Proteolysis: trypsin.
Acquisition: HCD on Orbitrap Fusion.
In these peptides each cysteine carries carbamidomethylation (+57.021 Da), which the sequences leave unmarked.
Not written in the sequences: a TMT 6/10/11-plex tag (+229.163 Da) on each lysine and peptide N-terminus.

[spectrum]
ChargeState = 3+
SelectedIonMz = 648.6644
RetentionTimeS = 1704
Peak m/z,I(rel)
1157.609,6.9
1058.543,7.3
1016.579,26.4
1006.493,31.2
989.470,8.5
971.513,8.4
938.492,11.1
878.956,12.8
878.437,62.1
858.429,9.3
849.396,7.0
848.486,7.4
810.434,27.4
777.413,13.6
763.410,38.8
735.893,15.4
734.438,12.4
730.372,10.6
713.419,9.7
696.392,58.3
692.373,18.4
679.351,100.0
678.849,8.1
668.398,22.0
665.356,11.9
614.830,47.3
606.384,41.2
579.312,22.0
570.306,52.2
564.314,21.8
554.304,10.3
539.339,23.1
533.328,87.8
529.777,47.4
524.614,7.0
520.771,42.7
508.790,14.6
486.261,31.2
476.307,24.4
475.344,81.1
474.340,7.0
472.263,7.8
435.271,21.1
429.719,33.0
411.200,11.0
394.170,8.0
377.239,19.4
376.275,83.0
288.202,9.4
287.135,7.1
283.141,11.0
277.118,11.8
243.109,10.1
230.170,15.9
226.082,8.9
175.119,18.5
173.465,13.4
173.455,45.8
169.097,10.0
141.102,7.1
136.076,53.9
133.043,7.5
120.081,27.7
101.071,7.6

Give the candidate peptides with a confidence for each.
1. FVGYNQQDAQEFLR, probability 99%

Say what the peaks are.
immonium Q = 101.071, immonium F = 120.081, immonium Y = 136.076, y1 = 175.119, whole tag = 230.170, y2 = 288.202, b1 = 377.239, y3 = 435.271, b2 = 476.307, b3 = 533.328, y4 = 564.314, a4 = 668.398, y5 = 692.373, b4 = 696.392, y6 = 763.410, b5 = 810.434, y7 = 878.437, b6 = 938.492, y8-NH3 = 989.470, y8 = 1006.493

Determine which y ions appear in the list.
y1, y2, y3, y4, y5, y6, y7 and y8.

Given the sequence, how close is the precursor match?
Calculated m/z 648.6653 implies an error of -1.4 ppm.

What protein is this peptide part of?
Ubiquitin carboxyl-terminal hydrolase 2 (USP2, O75604), residues 350 to 363.

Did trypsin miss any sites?
No.